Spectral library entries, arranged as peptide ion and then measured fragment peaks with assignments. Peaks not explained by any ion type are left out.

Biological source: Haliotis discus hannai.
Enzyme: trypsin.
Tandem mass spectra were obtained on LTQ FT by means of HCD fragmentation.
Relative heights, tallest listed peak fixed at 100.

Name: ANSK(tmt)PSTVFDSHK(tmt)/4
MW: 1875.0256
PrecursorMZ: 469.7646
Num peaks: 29
120.081 6 imm F
158.092 3 a2
169.061 8 b2-NH3
186.087 10 b2
230.170 100 whole tag
255.108 6 b3-H2O
256.092 2 b3-NH3
257.170 8 y2^2+
268.129 15 internal-PST-H2O
273.119 3 b3
286.139 6 internal-PST
300.686 7 y3^2+
358.200 4 y4^2+
376.275 37 y1
385.207 2 internal-PSTV
422.729 2 y5-H2O^2+
431.734 7 y5^2+
481.268 4 y6^2+
496.307 2 y2-NH3
513.334 13 y2
522.787 2 y7-H2O^2+
575.309 4 y8^2+
582.355 2 y3-H2O
600.365 17 y3
623.833 4 y9^2+
630.376 3 b4
715.392 13 y4
862.460 14 y5
961.530 2 y6
Probability correct: 0.99

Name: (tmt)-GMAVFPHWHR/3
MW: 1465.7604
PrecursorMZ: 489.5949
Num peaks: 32
120.081 100 imm F
158.092 9 y1-NH3
159.091 4 imm W
175.119 50 y1
207.124 10 internal-PH-CO
230.170 80 whole tag
235.118 40 internal-PH
287.191 14 b1
294.166 3 y2-H2O
295.151 10 y2-NH3
296.150 9 internal-HW-CO
312.177 19 y2
318.161 21 y4^2+
324.145 24 internal-HW
366.687 6 y5^2+
382.187 3 internal-FPH
390.236 15 a2
418.231 56 b2
421.197 8 internal-PHW
461.273 31 a3
481.230 11 y3-NH3
498.256 52 y3
558.256 3 internal-PHWH
560.342 31 a4
588.337 83 b4
618.290 4 y4-NH3
635.315 29 y4
707.410 7 a5
715.342 5 y5-NH3
732.367 44 y5
735.404 26 b5
879.435 5 y6
Probability correct: 0.99

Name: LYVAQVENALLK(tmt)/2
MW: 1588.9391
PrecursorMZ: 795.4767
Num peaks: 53
136.075 40 imm Y
143.118 4 internal-VA-CO
171.112 9 internal-VA
186.087 3 internal-NA
200.102 30 internal-AQ
200.139 6 internal-QV-CO
211.107 4 internal-VE-H2O
226.082 2 internal-EN-H2O
228.134 5 internal-QV
229.118 4 internal-VE
230.170 29 whole tag
235.144 10 internal-YV-CO
244.092 3 internal-EN
249.159 80 a2
263.139 14 internal-YV
277.154 100 b2
297.118 5 internal-ENA-H2O
299.171 33 internal-VAQ
315.129 7 internal-ENA
334.175 8 internal-YVA
339.165 3 internal-QVE-H2O
343.161 5 internal-VEN
357.177 3 internal-QVE
359.249 2 y1-NH3
376.223 34 b3
376.275 98 y1
398.238 3 internal-VAQV
412.255 6 internal-NALL
414.198 6 internal-VENA
419.264 2 a4
428.212 4 internal-AQVE
447.259 9 b4
462.234 5 internal-YVAQ
489.359 78 y2
547.323 3 a5
558.291 3 b5-NH3
575.318 3 b5
602.442 57 y3
673.479 29 y4
674.385 2 b6
770.495 4 y5-NH3
787.522 31 y5
898.553 10 y6-H2O
899.539 7 y6-NH3
916.564 42 y6
998.606 3 y7-NH3
1015.633 28 y7
1125.673 3 y8-H2O
1126.665 6 y8-NH3
1143.693 7 y8
1197.695 2 y9-NH3
1214.728 10 y9
1313.793 2 y10
Probability correct: 0.99